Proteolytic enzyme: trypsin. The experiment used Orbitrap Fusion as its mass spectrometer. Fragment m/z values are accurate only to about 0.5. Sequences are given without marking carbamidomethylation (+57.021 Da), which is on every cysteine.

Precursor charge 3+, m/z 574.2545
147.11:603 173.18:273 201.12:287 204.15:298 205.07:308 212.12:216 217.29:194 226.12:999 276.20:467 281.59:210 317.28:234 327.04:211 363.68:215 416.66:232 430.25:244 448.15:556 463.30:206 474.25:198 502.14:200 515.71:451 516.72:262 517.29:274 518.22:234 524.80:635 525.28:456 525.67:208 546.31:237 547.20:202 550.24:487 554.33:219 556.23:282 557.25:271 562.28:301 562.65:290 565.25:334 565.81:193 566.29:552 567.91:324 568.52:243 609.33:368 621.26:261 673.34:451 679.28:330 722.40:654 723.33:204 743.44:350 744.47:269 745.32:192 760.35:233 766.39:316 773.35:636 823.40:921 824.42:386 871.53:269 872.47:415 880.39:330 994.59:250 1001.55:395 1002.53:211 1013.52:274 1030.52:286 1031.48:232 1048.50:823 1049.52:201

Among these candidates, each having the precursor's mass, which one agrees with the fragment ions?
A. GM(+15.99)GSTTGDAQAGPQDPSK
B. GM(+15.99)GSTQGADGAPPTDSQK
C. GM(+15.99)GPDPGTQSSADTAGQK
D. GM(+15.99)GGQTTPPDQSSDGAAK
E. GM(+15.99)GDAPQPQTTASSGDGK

Pick E, GM(+15.99)GDAPQPQTTASSGDGK. The counts of b and y ions that match are 4 for A, 2 for B, 5 for C, 3 for D and 12 for E.

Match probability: 0.99
Ions assigned: 147.11 (y(1)); 204.15 (y(2)); 463.30 (y(5)); 550.24 (y(6)); 621.26 (y(7)); 722.40 (y(8)); 823.40 (y(9)); 1048.50 (y(11)); 524.80 (y(11)^2+); 205.07 (b(2)); 448.15 (b(5)); 1030.52 (y(11)-H2O); 568.52 (prec-H2O^3+); 723.33 (y(8) isotope); 824.42 (y(9) isotope); 1031.48 (y(11)-H2O isotope); 1049.52 (y(11) isotope)